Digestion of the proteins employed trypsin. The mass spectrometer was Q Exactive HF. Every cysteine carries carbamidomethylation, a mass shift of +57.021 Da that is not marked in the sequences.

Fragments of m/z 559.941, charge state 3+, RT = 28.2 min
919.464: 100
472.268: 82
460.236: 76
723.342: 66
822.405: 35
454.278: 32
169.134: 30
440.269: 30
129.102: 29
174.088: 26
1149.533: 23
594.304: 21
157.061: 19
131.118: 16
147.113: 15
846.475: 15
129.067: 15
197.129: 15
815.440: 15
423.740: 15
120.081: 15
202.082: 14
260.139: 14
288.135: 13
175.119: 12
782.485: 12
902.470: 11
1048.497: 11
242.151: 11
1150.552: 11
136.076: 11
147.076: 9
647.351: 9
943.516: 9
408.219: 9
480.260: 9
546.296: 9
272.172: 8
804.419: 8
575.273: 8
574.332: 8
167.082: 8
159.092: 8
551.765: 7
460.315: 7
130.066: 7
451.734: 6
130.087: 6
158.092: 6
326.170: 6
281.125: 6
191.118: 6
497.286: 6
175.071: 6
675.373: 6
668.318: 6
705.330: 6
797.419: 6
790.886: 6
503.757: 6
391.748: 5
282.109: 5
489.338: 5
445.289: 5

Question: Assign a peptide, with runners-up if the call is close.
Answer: IQTWTEDETEAKAR - almost certain

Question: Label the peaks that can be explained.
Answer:
mz,ion
158.092,y1-NH3
159.092,imm W
175.119,y1
242.151,b2
326.170,b3-NH3
445.289,y4
460.236,y8 2+
574.332,y5
575.273,y10 2+
668.318,y11 2+
675.373,y6
804.419,y7
919.464,y8
1048.497,y9
1149.533,y10